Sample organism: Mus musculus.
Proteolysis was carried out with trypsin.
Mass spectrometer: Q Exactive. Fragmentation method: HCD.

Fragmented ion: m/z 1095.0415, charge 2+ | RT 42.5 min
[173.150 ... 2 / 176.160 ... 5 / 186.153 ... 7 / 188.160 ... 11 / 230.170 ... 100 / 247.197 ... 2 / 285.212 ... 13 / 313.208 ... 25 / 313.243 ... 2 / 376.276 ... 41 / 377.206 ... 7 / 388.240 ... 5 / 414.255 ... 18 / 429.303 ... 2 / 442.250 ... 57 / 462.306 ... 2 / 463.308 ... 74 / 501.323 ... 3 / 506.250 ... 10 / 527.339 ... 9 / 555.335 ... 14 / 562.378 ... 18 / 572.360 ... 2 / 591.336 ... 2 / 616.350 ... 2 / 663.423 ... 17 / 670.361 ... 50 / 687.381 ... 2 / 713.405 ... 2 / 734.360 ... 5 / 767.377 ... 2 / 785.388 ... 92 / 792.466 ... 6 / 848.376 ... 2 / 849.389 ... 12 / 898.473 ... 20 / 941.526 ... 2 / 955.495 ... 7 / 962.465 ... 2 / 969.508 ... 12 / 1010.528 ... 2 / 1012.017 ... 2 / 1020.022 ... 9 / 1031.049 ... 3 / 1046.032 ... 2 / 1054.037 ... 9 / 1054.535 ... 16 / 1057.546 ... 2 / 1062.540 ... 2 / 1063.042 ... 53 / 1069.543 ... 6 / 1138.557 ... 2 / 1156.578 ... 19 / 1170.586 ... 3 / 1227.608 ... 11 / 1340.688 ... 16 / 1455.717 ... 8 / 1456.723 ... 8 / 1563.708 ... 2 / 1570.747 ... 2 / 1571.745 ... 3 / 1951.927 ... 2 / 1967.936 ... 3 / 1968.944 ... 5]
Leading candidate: [TMT6plex]-M[Oxidation]EIDDLASNM[Dioxidation]ETVSK[TMT6plex] 90%
Elemental formula: C84[13C]8H155N19[15N]2O35S2; Mass error: +1.8 ppm; Share of listed intensity explained: 79%; Protein match: Myosin-4 (Myh4, Q5SX39); Organism: Mus musculus; Order taken from the database: none
Peak labels: [(230.170, "cleaved tag"), (376.276, "y1"), (377.206, "b1"), (442.250, "b2-CH4SO"), (463.308, "y2"), (506.250, "b2"), (555.335, "b3-CH4SO"), (562.378, "y3"), (591.336, "a3"), (663.423, "y4"), (670.361, "b4-CH4SO"), (734.360, "b4"), (785.388, "b5-CH4SO"), (792.466, "y5"), (849.389, "b5"), (898.473, "b6-CH4SO"), (955.495, "y6"), (962.465, "b6"), (969.508, "b7-CH4SO"), (1063.042, "p-CH4SO++"), (1069.543, "y7"), (1138.557, "y8-H2O"), (1156.578, "y8"), (1170.586, "b9-CH4SO"), (1227.608, "y9"), (1340.688, "y10"), (1455.717, "y11"), (1456.723, "y11 isotope"), (1563.708, "b12-CH4SO"), (1570.747, "y12"), (1571.745, "y12 isotope")]